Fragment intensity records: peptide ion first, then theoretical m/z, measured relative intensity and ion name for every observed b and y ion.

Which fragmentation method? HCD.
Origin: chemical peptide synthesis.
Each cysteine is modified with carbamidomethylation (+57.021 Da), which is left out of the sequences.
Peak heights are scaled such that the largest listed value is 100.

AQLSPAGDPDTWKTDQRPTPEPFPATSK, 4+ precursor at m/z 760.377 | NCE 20
147.113: 0.4 y1
200.103: 47.0 b2
313.187: 18.4 b3
400.219: 19.7 b4
497.272: 0.5 b5
568.309: 0.6 b6
684.333: 0.4 b13 2+
696.357: 1.2 y18 3+
728.383: 7.4 y13 2+
740.357: 1.1 b8
767.050: 7.0 y20 3+
805.392: 1.1 y21 3+
824.399: 4.1 y22 3+
836.420: 1.0 y15 2+
848.078: 3.3 y23 3+
880.429: 100.0 y24 3+
900.468: 0.5 y16 2+
909.440: 56.9 y25 3+
947.135: 44.4 y26 3+
993.508: 0.9 y17 2+
1150.071: 4.8 y20 2+
1236.095: 0.6 y22 2+
1271.614: 1.0 y23 2+
1320.141: 0.6 y24 2+

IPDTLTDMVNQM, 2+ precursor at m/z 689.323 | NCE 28
150.058: 30.8 y1
211.144: 38.5 b2
278.117: 38.3 y2
392.160: 36.3 y3
427.219: 11.7 b4
641.350: 15.7 b6
756.377: 60.4 b7
887.418: 100.0 b8
986.486: 79.3 b9
1100.529: 31.3 b10

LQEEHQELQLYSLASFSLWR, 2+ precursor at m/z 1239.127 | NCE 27
561.314: 32.7 y4
637.294: 42.2 b5
765.353: 27.9 b6
795.415: 33.3 y6
989.513: 93.1 y16 2+
1007.479: 27.1 b8
1054.034: 32.2 y17 2+
1066.568: 98.0 y9
1118.555: 32.6 y18 2+
1135.538: 41.6 b9
1229.631: 100.0 y10
1248.622: 45.6 b10
1342.715: 78.1 y11
1411.685: 29.6 b11
1470.774: 94.7 y12
1583.858: 37.7 y13

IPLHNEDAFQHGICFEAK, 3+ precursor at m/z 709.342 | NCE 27
147.113: 54.5 y1
211.144: 43.8 b2
218.150: 81.1 y2
461.287: 20.9 b4
481.232: 85.2 y8 2+
545.261: 28.1 y9 2+
651.815: 36.1 b11 2+
654.314: 65.0 y11 2+
680.326: 37.4 b12 2+
819.400: 37.5 b7
824.397: 93.9 y7
833.370: 67.8 y14 2+
890.417: 41.5 b15 2+
890.437: 41.5 b8
901.899: 81.7 y15 2+
954.939: 100.0 b16 2+
958.441: 93.6 y16 2+
961.456: 50.0 y8
990.457: 20.5 b17 2+
1006.968: 65.4 y17 2+
1037.505: 31.1 b9
1165.564: 50.9 b10

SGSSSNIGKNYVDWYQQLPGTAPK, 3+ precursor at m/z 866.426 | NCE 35
145.061: 6.8 b2
147.113: 20.9 y1
244.166: 50.5 y2
315.203: 10.7 y3
416.250: 4.7 y4
570.325: 100.0 y6
633.284: 10.1 b7
655.305: 10.1 b13 2+
683.409: 25.7 y7
702.351: 8.5 y12 2+
811.467: 12.7 y8
932.443: 10.5 b10
939.526: 15.4 y9
1095.506: 6.7 b11
1102.589: 13.1 y10
1309.602: 15.3 b13

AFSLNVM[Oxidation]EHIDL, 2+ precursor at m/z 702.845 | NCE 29
132.102: 9.5 y1
219.113: 99.9 b2
247.129: 15.3 y2
306.145: 78.6 b3
360.213: 3.4 y3
419.229: 4.3 b4
436.713: 1.6 y7 2+
493.734: 10.5 y8 2+
497.272: 31.2 y4
523.242: 1.9 b9 2+
533.272: 7.2 b5
550.276: 10.3 y9 2+
593.792: 7.6 y10 2+
626.314: 26.0 y5
632.340: 7.4 b6
637.298: 3.7 b11 2+
667.326: 8.9 y11 2+
773.350: 70.2 y6
872.418: 47.2 y7
986.461: 100.0 y8
1045.477: 3.6 b9
1099.545: 37.2 y9
1158.561: 2.0 b10
1186.577: 90.1 y10

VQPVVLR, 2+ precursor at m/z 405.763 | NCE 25
175.119: 3.1 y1
228.134: 27.3 b2
288.203: 1.4 y2
292.200: 27.4 y5 2+
387.271: 3.3 y3
486.340: 1.5 y4
583.393: 100.0 y5

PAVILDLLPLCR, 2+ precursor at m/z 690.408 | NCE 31
169.097: 72.7 b2
175.119: 7.5 y1
268.166: 100.0 b3
335.150: 1.5 y2
381.250: 41.8 b4
448.234: 1.4 y3
494.334: 11.3 b5
545.286: 56.4 y4
609.361: 16.5 b6
658.370: 25.1 y5
722.445: 7.4 b7
771.455: 23.5 y6
835.529: 2.2 b8
886.482: 44.4 y7
999.566: 48.7 y8
1112.650: 28.4 y9
1211.718: 11.5 y10
1282.755: 3.5 y11

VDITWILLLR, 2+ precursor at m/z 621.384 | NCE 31
175.119: 16.9 y1
215.103: 25.3 b2
288.203: 10.0 y2
328.187: 10.7 b3
401.287: 15.8 y3
429.234: 13.2 b4
514.371: 48.3 y4
627.455: 60.8 y5
813.535: 84.9 y6
914.582: 100.0 y7
1027.666: 27.1 y8
1142.693: 19.5 y9

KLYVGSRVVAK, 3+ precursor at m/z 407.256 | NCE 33
147.113: 26.0 y1
218.150: 16.2 y2
242.186: 4.5 b2
317.218: 3.6 y3
358.724: 4.5 y7 2+
402.740: 7.2 b7 2+
405.250: 4.2 b3
408.259: 18.3 y8 2+
416.287: 1.8 y4
452.274: 6.8 b8 2+
489.790: 32.9 y9 2+
501.808: 4.9 b9 2+
537.327: 2.5 b10 2+
546.332: 17.9 y10 2+
659.420: 5.0 y6
716.441: 100.0 y7
804.473: 15.8 b7
815.510: 73.2 y8
978.573: 17.5 y9

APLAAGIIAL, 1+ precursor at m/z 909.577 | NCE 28
169.097: 2.0 b2
203.139: 0.6 y2
282.181: 18.8 b3
316.223: 2.4 y3
353.218: 28.4 b4
424.255: 21.8 b5
429.307: 0.3 y4
481.277: 42.4 b6
486.329: 0.7 y5
557.366: 2.6 y6
594.361: 100.0 b7
628.403: 2.3 y7
707.445: 52.8 b8
741.487: 0.3 y8
778.482: 22.2 b9
838.540: 1.3 y9